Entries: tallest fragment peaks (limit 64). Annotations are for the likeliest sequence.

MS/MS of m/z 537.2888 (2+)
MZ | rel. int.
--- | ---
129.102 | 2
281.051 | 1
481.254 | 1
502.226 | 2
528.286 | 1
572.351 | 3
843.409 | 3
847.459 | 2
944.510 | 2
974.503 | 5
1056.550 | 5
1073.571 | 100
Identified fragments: [(572.351, "y5"), (502.226, "b4"), (843.409, "b7"), (528.286, "p-H2O²⁺"), (1073.571, "p")]
Plausible peptides:
1) RTEDGQRIV (high, 90%)
Modifications: none; Calculated mass: 1072.5625 Da; Precursor mass error: +0.5 ppm; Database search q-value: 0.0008; Source protein: Protein strawberry notch homolog 1 (SBNO1, A3KN83); Taxon: Homo sapiens; Neutral mass: 1072.563 Da; Order not fixed by the main ion series: R1-D4, G5-R7, I8-V9

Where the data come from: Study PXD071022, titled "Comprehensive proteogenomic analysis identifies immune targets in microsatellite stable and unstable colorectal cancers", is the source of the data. In terms of species, the sample is from Homo sapiens. Recorded for this sample: material: primary tumor tissue (colon); clinical group: colorectal adenocarcinoma; extract: HLA class I peptides (W6/32 immunoprecipitation). These are peptides measured without any protease digest. Instrument used: Orbitrap Ascend.